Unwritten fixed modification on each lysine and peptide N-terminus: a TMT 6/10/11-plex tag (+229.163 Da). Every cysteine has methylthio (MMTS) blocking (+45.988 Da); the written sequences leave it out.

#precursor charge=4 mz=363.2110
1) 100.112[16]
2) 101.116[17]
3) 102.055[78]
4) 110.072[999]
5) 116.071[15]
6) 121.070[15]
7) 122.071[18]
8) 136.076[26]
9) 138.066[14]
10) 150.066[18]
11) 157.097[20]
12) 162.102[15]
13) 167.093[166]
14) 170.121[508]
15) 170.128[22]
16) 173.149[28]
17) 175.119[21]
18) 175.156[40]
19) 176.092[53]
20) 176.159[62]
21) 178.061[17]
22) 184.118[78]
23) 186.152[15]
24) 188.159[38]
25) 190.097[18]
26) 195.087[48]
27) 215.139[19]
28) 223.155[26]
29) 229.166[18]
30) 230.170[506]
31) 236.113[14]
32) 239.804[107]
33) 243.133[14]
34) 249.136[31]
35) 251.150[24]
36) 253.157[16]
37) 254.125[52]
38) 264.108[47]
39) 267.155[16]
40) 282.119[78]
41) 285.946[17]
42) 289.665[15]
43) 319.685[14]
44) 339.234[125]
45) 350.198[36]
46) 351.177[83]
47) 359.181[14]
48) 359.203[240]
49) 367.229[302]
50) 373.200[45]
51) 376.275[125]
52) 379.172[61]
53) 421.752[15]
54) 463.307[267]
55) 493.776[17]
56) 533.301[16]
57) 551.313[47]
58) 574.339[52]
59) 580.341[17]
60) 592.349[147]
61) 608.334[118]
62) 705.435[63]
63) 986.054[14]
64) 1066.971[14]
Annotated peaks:
y1 +K 376.275
y2 +S 463.307
y3 +E 592.349
y4 +L 705.435
y5^2+ +H 421.752
y7^2+ +SG 493.776
b1 +H 367.229
b1^2+ 184.118
b3 +PS 551.313
b4 +G 608.334
b5^2+ +H 373.200
b5^3+ 249.136
y2-H2O^2+ 223.155
y3-H2O 574.339
b3-H2O 533.301
b3-H2O^2+ 267.155
a1 339.234
a4 580.341
int GH-CO 167.093
int GH 195.087
int LE-CO 215.139
int LE 243.133
int HL 251.150
int SGH-H2O 264.108
int SGH 282.119
int PSGH 379.172
immonium E 102.055
immonium H 110.072
tag ion 230.170
Potential peptides:
* HPSGHLESK (0.99)
Modifications: only the fixed ones | Elemental formula: C58[13C]8H106N16[15N]2O18 | Monoisotopic mass: 1448.8142 Da | Intensity explained: 68% | Bond coverage: 8 of 8 | Protein match: Alpha-aminoadipic semialdehyde synthase, mitochondrial (AASS, G1T508) | Protein positions: 846-854 | Organism: Oryctolagus cuniculus | Observed mass: 1448.815 Da | Order not fixed by the main ion series: none

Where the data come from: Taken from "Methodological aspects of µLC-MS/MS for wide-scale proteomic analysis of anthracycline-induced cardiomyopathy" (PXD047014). The sample analysed here came from Oryctolagus cuniculus. The proteins had been digested by trypsin. Measured on Q Exactive (HCD).